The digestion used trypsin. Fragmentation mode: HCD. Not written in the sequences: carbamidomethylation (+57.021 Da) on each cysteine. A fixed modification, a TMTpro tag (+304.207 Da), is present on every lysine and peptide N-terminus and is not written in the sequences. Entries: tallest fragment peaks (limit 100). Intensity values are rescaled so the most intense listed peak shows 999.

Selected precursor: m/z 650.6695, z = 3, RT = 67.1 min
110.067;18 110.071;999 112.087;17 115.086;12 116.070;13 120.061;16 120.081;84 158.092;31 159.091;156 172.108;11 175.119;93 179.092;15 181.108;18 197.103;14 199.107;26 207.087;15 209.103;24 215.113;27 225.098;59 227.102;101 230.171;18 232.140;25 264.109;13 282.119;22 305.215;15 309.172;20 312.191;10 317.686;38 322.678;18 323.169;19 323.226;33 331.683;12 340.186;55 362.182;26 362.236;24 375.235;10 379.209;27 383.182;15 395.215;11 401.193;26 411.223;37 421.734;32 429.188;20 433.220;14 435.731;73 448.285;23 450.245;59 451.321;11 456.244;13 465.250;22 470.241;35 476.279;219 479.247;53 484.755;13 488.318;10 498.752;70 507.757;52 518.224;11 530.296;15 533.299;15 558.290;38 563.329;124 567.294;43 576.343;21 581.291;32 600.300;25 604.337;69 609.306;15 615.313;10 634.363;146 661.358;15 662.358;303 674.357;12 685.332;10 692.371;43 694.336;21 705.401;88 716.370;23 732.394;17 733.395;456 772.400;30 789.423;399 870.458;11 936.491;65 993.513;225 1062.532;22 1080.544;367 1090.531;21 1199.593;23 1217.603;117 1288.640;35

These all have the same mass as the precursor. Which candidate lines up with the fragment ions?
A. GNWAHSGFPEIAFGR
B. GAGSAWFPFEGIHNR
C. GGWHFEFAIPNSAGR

The answer is A.

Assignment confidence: confident, 99%
Fragment matches: 110.071 = imm. H; 112.087 = imm. R-NH3; 120.081 = imm. F; 158.092 = y1-NH3+; 159.091 = imm. W; 175.119 = y1+; 181.108 = AH-CO internal; 197.103 = HS-CO internal; 199.107 = PE-CO internal; 207.087 = HS-H2O internal; 209.103 = AH internal; 215.113 = y2-NH3+; 225.098 = HS internal; 227.102 = PE internal; 232.140 = y2+; 264.109 = HSG-H2O internal; 282.119 = HSG internal; 305.215 = tag ion; 340.186 = PEI internal; 362.182 = y3-NH3+; 362.236 = b1+; 379.209 = y3+; 395.215 = y7++; 411.223 = PEIA internal; 429.188 = HSGF internal; 433.220 = y4-NH3+; 435.731 = b5++; 448.285 = a2+; 450.245 = y4+; 470.241 = b6-H2O++; 476.279 = b2+; 479.247 = b6++; 498.752 = b7-H2O++; 507.757 = b7++; 558.290 = PEIAF internal; 563.329 = y5+; 581.291 = b8++; 600.300 = y11-H2O++; 609.306 = y11++; 615.313 = PEIAFG internal; 634.363 = a3+; 662.358 = b3+; 674.357 = y6-H2O+; 685.332 = b10-H2O++; 692.371 = y6+; 694.336 = b10++; 705.401 = a4+; 716.370 = b4-NH3+; 733.395 = b4+; 772.400 = y7-NH3+; 789.423 = y7+; 870.458 = b5+; 936.491 = y8+; 993.513 = y9+; 1062.532 = y10-H2O+; 1080.544 = y10+; 1199.593 = y11-H2O+; 1217.603 = y11+; 1288.640 = y12+